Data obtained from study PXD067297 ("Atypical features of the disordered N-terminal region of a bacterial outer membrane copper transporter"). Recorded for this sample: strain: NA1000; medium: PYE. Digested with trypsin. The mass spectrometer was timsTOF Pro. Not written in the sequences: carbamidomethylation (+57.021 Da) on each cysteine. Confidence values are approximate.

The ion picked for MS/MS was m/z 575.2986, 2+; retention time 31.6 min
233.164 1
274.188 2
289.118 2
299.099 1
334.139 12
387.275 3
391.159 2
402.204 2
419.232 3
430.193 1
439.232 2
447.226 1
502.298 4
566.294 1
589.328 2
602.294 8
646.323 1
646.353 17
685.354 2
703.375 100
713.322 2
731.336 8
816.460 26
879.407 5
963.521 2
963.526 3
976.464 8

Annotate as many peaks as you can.
y2 274.19 | y3 387.28 | y4 502.30 | y5 589.33 | y6 646.35 | y7 703.38 | y8 816.46 | y9 963.53 | b3 334.14 | b4 447.23 | a4 419.23 | precursor-H2O++ 566.29

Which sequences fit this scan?
1. GEFIGGSDIVR, probability 99%

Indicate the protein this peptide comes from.
Glutaredoxin (CCNA_02591, A0A0H3CA63), residues 83 to 93.

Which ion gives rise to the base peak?
The signal at m/z 703.375 is annotated y7: the last 7 residues (GGSDIVR), charge 1+.